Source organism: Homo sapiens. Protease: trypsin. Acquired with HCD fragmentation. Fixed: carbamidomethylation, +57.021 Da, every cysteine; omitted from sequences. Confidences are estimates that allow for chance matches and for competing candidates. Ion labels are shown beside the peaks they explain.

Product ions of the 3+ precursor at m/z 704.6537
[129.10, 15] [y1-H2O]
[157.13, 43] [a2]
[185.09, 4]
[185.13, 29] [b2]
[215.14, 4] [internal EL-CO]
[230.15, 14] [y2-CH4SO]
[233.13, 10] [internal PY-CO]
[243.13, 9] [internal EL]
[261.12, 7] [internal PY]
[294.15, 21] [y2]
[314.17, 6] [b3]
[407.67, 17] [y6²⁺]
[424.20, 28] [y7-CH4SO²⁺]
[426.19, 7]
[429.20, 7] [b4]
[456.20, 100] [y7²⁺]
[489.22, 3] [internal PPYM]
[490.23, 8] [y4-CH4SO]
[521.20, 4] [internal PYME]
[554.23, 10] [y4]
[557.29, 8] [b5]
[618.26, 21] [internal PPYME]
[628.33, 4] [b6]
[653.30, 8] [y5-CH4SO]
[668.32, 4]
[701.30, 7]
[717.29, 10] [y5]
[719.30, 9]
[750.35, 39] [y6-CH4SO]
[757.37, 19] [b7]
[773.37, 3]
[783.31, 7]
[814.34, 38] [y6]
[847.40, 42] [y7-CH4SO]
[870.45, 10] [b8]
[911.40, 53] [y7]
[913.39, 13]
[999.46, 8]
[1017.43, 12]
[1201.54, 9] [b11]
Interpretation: LAEDKAELESDPPYMEM[+15.9949]K
ID confidence: 98%
Mods: oxidation on M17
Formula: C90H142N20O34S2
Mass error: -2.2 ppm
Explained intensity: 89%
Backbone bonds with an ion: 12 of 17
Protein match: Centrosome and spindle pole-associated protein 1 (CSPP1, Q1MSJ5)
Position in protein: 52-69
Species: Homo sapiens
Observed mass: 2110.939 Da